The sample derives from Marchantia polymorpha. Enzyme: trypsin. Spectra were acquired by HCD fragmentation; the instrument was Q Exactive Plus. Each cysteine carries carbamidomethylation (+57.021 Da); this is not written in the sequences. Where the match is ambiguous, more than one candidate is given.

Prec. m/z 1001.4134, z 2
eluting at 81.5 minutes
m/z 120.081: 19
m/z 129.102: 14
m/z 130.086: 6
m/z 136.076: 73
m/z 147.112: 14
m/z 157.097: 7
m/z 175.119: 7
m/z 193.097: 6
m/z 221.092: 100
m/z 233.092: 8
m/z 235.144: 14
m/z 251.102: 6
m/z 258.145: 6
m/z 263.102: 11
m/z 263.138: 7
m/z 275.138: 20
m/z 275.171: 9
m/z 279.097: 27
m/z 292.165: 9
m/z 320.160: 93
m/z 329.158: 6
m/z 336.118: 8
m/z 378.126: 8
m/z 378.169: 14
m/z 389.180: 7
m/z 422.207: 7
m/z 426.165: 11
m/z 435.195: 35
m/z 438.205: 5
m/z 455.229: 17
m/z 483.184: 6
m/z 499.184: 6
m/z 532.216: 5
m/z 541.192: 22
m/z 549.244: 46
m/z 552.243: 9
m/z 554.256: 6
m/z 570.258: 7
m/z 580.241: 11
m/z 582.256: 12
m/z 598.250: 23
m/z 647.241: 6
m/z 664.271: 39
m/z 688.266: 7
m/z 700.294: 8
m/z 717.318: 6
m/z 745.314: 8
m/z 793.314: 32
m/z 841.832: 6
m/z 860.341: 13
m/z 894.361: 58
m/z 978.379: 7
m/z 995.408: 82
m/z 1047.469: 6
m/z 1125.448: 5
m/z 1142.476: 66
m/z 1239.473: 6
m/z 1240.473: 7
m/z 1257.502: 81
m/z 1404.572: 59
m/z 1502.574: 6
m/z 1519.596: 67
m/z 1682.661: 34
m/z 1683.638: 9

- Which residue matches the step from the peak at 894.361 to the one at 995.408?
  A gap of 101.047 fits threonine (T), residue mass 101.048.

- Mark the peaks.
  {"147.11": "y1 +K", "275.17": "y2 +Q", "549.24": "y4 +NC", "664.27": "y5 +D", "793.31": "y6 +E", "894.36": "y7 +T", "995.41": "y8 +T", "1142.48": "y9 +F", "1257.50": "y10 +D", "1404.57": "y11 +F", "1519.60": "y12 +D", "1682.66": "y13 +Y", "841.83": "y13^2", "221.09": "b2 +YG", "320.16": "b3 +V", "598.25": "b5 +YD", "745.31": "b6 +F", "860.34": "b7 +D", "129.10": "y1-H2O", "130.09": "y1-NH3", "258.15": "y2-NH3", "532.22": "y4-NH3", "647.24": "y5-NH3", "978.38": "y8-NH3", "1125.45": "y9-NH3", "1240.47": "y10-NH3", "1502.57": "y12-NH3", "580.24": "b5-H2O", "193.10": "a2", "292.17": "a3", "570.26": "a5", "717.32": "a6", "157.10": "int GV", "235.14": "int VY-CO", "251.10": "int YD-CO", "263.10": "int DF", "263.14": "int VY", "279.10": "int YD", "378.13": "int DFD", "426.17": "int YDF", "541.19": "int YDFD", "120.08": "F immonium", "136.08": "Y immonium"}

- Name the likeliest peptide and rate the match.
  1. YGVYDFDFTTEDNCQK	near certain, 99%

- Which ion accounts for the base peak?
  The ion at m/z 221.092 is b2, corresponding to the first 2 residues (YG), charge 1+.

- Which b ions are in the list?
  b2, b3, b5, b6 and b7.